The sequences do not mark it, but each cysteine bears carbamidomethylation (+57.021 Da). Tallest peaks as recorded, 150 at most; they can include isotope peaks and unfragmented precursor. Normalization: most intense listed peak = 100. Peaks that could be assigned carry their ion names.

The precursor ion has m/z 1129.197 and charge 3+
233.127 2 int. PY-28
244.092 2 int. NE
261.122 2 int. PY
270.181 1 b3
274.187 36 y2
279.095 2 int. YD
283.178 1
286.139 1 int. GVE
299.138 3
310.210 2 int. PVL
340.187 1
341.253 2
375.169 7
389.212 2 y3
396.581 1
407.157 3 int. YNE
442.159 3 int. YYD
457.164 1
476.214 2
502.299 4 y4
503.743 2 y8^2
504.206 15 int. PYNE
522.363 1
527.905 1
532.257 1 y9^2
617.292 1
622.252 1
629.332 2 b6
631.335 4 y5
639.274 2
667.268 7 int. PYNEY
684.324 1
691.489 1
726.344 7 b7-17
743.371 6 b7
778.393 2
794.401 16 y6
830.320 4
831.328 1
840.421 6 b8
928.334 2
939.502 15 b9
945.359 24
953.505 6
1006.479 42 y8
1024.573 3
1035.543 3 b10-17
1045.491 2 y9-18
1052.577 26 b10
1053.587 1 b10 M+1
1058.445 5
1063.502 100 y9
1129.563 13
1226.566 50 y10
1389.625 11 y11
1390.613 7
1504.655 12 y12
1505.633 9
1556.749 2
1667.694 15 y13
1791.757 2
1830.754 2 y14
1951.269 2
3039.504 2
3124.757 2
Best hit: LVGVEMNPVLPYNEYYDYYGPDYELDVR (high)
PTMs: none
Monoisotopic mass: 3384.5537 Da
Intensity explained: 78%
Cleavages seen: 18 of 27
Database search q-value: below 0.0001
Taxon: Sordaria macrospora

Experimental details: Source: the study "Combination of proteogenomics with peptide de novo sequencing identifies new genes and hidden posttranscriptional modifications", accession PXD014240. Biological source: Sordaria macrospora. Sample details: strain: R19027 (wild type); genotype: wild type; genome: PRJNA391581; material: mycelium; time: 7 days; medium: BMM liquid medium; method: trypsin digestion, pH 8. Proteins were proteolysed with trypsin.